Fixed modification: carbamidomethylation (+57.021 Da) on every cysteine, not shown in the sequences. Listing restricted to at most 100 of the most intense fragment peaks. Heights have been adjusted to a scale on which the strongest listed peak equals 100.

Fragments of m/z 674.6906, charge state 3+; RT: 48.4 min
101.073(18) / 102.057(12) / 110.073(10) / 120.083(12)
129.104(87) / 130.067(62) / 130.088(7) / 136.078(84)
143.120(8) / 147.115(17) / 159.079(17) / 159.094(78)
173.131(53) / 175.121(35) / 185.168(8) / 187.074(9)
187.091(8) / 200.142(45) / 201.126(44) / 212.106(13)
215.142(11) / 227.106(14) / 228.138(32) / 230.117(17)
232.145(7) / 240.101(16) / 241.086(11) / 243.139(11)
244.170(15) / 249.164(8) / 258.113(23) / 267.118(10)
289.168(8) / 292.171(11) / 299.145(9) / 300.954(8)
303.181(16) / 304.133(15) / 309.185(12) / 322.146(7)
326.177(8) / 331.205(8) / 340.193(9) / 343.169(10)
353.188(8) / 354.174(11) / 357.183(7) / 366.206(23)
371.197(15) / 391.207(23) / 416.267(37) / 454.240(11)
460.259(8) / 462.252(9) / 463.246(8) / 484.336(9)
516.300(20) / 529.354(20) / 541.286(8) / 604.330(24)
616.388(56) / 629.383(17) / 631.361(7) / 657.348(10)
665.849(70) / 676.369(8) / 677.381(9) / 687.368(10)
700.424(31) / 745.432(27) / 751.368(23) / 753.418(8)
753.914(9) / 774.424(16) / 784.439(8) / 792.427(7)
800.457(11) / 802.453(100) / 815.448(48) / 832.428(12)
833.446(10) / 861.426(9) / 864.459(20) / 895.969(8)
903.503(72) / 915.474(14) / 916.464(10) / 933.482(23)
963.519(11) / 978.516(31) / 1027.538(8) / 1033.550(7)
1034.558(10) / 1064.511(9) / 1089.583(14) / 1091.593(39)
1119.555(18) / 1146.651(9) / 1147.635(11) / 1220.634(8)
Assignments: {"175.12": "y1 +R", "303.18": "y2 +Q", "416.27": "y3 +I", "529.35": "y4 +I", "616.39": "y5 +S", "745.43": "y6 +E", "802.45": "y7 +G", "903.50": "y8 +T", "1089.58": "y9 +W", "292.17": "b2 +KY", "631.36": "b5 +PEL", "832.43": "b7 +NS", "933.48": "b8 +T", "1119.56": "b9 +W", "784.44": "y7-18", "915.47": "b8-18", "340.19": "int(PEL)", "357.18": "int(ELN)", "101.07": "imm. Q", "102.06": "imm. E", "136.08": "imm. Y", "159.09": "imm. W"}
Likeliest peptide: KYPELNSTWTGESIIQR
Confidence in the match: 99%
Could also be: none
Modified residues: none | Formula: C90H140N24O29 | Monoisotopic mass: 2021.0218 Da | Precursor mass error: +13.9 ppm | Matched intensity: 34% | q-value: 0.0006 | Measured neutral mass: 2021.050 Da | Order not shown by the fragments: K1-Y2, P3-L5, N6-S7

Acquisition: The sample: material: bacterial cells; medium: meat simulation medium; time: exponential growth phase. Cleavage enzyme: trypsin. MS instrument: Q Exactive HF-X | fragmentation: HCD.